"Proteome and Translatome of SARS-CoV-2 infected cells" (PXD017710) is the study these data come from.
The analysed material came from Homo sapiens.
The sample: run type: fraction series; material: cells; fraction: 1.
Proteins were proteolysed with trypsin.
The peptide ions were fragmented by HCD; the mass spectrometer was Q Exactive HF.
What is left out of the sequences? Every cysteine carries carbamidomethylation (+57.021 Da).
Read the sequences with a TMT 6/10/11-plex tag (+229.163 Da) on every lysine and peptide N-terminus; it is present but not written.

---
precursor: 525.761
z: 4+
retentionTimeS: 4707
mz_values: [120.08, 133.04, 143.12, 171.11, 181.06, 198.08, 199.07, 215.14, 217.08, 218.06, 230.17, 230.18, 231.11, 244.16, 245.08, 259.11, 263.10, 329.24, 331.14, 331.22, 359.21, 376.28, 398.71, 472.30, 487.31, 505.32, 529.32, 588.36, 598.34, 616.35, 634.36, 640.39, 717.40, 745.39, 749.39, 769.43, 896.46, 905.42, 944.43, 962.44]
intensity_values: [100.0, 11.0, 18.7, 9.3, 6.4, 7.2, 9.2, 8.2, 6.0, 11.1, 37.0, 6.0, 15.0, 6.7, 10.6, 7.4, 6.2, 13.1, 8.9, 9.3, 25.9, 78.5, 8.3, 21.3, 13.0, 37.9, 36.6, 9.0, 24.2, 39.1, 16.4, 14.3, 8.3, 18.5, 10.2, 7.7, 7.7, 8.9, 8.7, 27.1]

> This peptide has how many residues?
14 residues in total.

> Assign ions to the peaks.
120.08 immonium F
133.04 immonium C(cam)
143.12 internal LG-CO
171.11 internal LG
199.07 internal SE-H2O
217.08 internal SE
218.06 internal CG
230.17 whole tag
244.16 y2-H2O++
245.08 internal DE
263.10 internal FD
331.14 internal CGI
331.22 a1
359.21 b1
376.28 y1
472.30 b2
487.31 y2-H2O
505.32 y2
529.32 b3
588.36 a4
598.34 b4-H2O
616.35 b4
634.36 y3
717.40 a5
745.39 b5
749.39 y4
896.46 y5
905.42 b6
944.43 b7-H2O
962.44 b7

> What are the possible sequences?
ELGSECGIEFDEEK (confident)

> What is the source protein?
Dolichyl-diphosphooligosaccharide--protein glycosyltransferase 48 kDa subunit (DDOST, P39656), residues 140 to 153.

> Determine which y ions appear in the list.
y1, y2, y3, y4 and y5.